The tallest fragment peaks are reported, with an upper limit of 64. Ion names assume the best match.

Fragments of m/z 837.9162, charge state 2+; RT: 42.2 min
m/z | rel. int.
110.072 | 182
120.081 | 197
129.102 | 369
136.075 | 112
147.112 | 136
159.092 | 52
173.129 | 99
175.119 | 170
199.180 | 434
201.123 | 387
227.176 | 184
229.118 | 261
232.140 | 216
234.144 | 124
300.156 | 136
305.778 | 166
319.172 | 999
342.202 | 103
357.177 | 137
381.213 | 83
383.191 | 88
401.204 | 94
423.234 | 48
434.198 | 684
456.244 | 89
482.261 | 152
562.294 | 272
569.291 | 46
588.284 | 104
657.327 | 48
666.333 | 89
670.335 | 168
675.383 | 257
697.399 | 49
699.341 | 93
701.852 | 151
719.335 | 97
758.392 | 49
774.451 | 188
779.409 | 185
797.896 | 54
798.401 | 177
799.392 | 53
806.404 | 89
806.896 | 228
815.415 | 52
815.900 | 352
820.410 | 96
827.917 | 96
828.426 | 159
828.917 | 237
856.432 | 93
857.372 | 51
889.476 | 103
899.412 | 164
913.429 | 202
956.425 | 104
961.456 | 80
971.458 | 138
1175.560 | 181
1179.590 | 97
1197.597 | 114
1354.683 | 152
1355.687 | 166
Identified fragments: y1 (175.119), y2 (232.140), y3 (319.172), y4 (434.198), y5 (562.294), y6 (675.383), y7 (774.451), y8 (913.429), y10 (1175.560), y10²⁺ (588.284), b2 (229.118), b3 (300.156), b4 (401.204), b4-H2O (383.191), b5-H2O (482.261), a2 (201.123), p-H2O²⁺ (828.917), immonium Y (136.075)
Shortlist:
#1 DLATVYVDVLKDSGR + an aluminium ion in place of three protons (+23.958 Da) (site open), high
Protein match: Apolipoprotein A-I (APOA1, P02647); Residues: 37-51; Neutral mass: 1673.818 Da

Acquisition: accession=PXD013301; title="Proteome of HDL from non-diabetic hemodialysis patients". Sample organism: Homo sapiens. Sample conditions: material: HDL from plasma; clinical group: healthy control (potential kidney donor). The peptides come from proteins digested with trypsin. MS used: Q Exactive.